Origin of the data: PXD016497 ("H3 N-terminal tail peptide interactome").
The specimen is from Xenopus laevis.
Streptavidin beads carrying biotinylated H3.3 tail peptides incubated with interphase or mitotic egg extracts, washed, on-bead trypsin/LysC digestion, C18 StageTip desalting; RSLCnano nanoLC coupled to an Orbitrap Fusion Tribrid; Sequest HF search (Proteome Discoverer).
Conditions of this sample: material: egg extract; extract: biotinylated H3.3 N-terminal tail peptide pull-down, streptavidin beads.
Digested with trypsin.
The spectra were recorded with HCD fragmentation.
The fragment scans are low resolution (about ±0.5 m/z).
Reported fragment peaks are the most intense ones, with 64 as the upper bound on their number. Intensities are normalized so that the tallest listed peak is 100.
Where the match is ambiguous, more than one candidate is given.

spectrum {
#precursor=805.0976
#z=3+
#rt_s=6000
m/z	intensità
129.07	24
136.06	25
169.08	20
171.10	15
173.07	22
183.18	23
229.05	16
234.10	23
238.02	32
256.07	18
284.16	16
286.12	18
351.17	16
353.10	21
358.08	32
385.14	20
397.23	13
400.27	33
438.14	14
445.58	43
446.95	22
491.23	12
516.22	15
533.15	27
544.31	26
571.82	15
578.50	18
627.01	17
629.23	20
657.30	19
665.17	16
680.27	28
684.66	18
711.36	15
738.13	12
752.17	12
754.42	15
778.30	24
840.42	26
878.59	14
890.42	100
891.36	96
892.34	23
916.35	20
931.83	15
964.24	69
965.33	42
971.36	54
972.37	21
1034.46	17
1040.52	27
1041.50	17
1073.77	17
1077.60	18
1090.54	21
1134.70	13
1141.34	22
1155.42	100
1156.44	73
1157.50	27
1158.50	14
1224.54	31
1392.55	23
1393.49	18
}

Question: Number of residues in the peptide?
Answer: The peptide has 21 residues.

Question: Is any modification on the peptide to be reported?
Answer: No modifications to list.

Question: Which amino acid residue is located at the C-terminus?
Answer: Lysine [K].

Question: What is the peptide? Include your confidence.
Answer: ALIRQEEAEDPASIPIFWISK
How sure: 99%

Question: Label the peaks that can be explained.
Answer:
  129.07 y1-H2O
  234.10 y2
  397.23 y6++
  445.58 y7++
  516.22 y4-NH3
  533.15 y4
  578.50 b10++
  627.01 b11++
  680.27 y5
  711.36 b6
  752.17 y13++
  778.30 y14-H2O++
  840.42 b7
  890.42 y7
  916.35 y16++
  971.36 y17-H2O++
  1034.46 b18++
  1040.52 b9
  1041.50 b9 isotope
  1090.54 y9
  1155.42 b10
  1156.44 b10 isotope
  1392.55 b13-H2O
  1393.49 b13-H2O isotope

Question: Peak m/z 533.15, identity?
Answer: Peak at m/z 533.15, assigned y4: the last 4 residues (WISK), charge 1+.

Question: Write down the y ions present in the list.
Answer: y2, y4, y5, y6, y7, y9, y13 and y16.

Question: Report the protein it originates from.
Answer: Serine/threonine-protein kinase PLK1 (plk1, P70032), residues 387 to 407; the same sequence is also encoded elsewhere (other genes: 1).

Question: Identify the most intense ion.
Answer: The signal at m/z 890.42 corresponds to y7, namely the last 7 residues (PIFWISK), charge 1+.